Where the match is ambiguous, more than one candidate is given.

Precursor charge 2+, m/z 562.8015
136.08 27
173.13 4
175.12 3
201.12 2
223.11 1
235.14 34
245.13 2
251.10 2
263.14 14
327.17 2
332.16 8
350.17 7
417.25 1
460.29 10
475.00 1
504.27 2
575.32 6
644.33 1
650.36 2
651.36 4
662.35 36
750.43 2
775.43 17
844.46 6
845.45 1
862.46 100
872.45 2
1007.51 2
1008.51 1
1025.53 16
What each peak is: 862.46: y8, 662.35: y6, 235.14: a2, 136.08: imm. Y, 775.43: y7, 1025.53: y9, 263.14: b2, 460.29: y4, 332.16: b3-H2O, 350.17: b3, 844.46: y8-H2O, 575.32: y5, 173.13: internal SI-CO, 175.12: y1, 251.10: internal YS, 1007.51: y9-H2O, 201.12: internal SI, 504.27: y9-H2O++, 245.13: b2-H2O, 223.11: internal YS-CO, 644.33: y6-H2O, 1008.51: y9-NH3
Sequence: VYSISDTLAR
Confidence: 0.60
Alternatives: VYSISDTIAR, 0.35
Neutral mass: 1123.588 Da

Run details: The study covers Spodoptera frugiperda and Trichoplusia ni. Digestion of the proteins employed trypsin. Charge deconvolution was applied to those fragments whose charge was readable.